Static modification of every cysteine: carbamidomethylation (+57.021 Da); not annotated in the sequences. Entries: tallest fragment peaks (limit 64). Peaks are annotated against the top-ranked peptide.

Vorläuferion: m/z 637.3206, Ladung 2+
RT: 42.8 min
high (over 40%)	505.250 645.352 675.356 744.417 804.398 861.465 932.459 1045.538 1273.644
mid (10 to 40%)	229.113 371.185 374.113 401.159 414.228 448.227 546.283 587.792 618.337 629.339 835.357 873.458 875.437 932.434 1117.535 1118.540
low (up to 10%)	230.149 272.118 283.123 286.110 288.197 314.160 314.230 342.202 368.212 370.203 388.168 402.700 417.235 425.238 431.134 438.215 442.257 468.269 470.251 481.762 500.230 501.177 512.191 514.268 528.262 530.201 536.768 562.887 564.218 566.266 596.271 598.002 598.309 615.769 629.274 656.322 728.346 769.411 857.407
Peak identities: 448.23 y3, 505.25 y4, 618.34 y5, 675.36 y6, 804.40 y7, 402.70 y7²⁺, 875.44 y8, 438.22 y8²⁺, 932.46 y9, 1045.54 y10, 587.79 y11²⁺, 229.11 b2, 342.20 b3, 470.25 b5, 656.32 b7, 769.41 b8, 514.27 y10-H2O²⁺, 1273.64 precursor
Rank 1: VELGAEGIGLCR (0.90)
Modifications: only the fixed ones | Molecular formula: C53H92N16O18S | Error: -18.0 ppm | Backbone bonds with an ion: 9 of 11 | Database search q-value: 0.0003 | Cleavage: one end was not made by the enzyme

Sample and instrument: The digestion used trypsin.